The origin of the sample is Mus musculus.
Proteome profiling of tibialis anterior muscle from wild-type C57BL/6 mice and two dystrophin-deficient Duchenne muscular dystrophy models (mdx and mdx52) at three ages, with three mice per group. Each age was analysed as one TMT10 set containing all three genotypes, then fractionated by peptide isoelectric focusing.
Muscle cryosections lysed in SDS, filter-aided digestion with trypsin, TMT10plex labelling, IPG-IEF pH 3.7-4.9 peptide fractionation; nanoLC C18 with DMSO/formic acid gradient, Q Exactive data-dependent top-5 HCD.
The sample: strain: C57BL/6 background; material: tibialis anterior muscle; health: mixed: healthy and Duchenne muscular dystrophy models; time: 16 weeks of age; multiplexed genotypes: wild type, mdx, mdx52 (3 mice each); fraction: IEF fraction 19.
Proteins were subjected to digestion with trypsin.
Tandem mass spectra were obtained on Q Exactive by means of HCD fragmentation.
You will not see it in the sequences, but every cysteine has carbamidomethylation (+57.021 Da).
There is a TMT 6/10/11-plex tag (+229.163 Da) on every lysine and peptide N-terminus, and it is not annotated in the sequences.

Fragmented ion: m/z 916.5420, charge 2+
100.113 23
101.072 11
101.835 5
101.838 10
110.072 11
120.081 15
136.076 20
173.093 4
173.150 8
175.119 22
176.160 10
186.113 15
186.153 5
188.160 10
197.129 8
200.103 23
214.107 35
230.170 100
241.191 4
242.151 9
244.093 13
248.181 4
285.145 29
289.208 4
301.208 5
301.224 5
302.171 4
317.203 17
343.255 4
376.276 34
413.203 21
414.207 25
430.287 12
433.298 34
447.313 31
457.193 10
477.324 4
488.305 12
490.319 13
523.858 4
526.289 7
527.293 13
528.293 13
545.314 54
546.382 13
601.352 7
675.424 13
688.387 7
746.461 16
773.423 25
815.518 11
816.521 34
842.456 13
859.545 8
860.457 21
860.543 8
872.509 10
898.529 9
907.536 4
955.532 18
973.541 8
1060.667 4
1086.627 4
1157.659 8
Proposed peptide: SLDLDSIIAEVKA
Confidence: confident
Calculated mass: 1831.0708 Da
Error: -0.8 ppm
Observed mass: 1831.069 Da
Order not fixed by the main ion series: L4-D5, K12-A13
Assigned peaks:
y2: 447.313
y3: 546.382
y4: 675.424
y5: 746.461
y6: 859.545
b1: 317.203
b2: 430.287
b3: 545.314
b5: 773.423
b6: 860.457
b7: 973.541
b8: 1086.627
b9: 1157.659
b7-H2O: 955.532
a1: 289.208
prec-H2O 2+: 907.536
whole tag: 230.170
y6 M+1: 860.543